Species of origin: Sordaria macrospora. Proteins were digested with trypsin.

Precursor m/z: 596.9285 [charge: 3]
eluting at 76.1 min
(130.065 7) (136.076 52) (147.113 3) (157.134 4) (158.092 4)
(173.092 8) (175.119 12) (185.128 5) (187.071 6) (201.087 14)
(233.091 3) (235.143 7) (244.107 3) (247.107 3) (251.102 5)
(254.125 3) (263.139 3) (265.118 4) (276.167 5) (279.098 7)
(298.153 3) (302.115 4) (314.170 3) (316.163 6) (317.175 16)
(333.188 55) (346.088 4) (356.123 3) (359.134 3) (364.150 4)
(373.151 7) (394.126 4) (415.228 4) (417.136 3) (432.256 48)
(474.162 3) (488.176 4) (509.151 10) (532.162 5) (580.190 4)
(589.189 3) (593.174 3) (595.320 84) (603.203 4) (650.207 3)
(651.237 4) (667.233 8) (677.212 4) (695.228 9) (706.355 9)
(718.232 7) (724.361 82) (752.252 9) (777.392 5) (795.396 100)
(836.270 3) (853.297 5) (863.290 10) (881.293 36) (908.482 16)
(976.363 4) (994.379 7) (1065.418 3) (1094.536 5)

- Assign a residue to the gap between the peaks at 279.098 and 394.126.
  Observed 115.028, residue mass 115.027, matched to aspartate (D).

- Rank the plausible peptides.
  YDDDWGEIAEYVGTR
Reliability: high, 99%

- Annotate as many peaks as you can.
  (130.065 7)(?) (136.076 52)(immonium Y) (147.113 3)(?) (157.134 4)(IA-CO internal) (158.092 4)(y1-NH3)
(173.092 8)(AE-CO internal) (175.119 12)(y1) (185.128 5)(IA internal) (187.071 6)(GE internal) (201.087 14)(AE internal)
(233.091 3)(?) (235.143 7)(YV-CO internal) (244.107 3)(WG internal) (247.107 3)(?) (251.102 5)(a2)
(254.125 3)(?) (263.139 3)(YV internal) (265.118 4)(?) (276.167 5)(y2) (279.098 7)(b2)
(298.153 3)(?) (302.115 4)(DW internal) (314.170 3)(EIA internal) (316.163 6)(y3-NH3) (317.175 16)(?)
(333.188 55)(y3) (346.088 4)(DDD internal) (356.123 3)(?) (359.134 3)(DWG internal) (364.150 4)(AEY internal)
(373.151 7)(WGE internal) (394.126 4)(b3) (415.228 4)(y4-NH3) (417.136 3)(?) (432.256 48)(y4)
(474.162 3)(DDWG internal) (488.176 4)(DWGE internal) (509.151 10)(b4) (532.162 5)(?) (580.190 4)(?)
(589.189 3)(?) (593.174 3)(?) (595.320 84)(y5) (603.203 4)(?) (650.207 3)(?)
(651.237 4)(?) (667.233 8)(a5) (677.212 4)(?) (695.228 9)(b5) (706.355 9)(y6-H2O)
(718.232 7)(?) (724.361 82)(y6) (752.252 9)(b6) (777.392 5)(y7-H2O) (795.396 100)(y7)
(836.270 3)(?) (853.297 5)(a7) (863.290 10)(b7-H2O) (881.293 36)(b7) (908.482 16)(y8)
(976.363 4)(b8-H2O) (994.379 7)(b8) (1065.418 3)(b9) (1094.536 5)(?)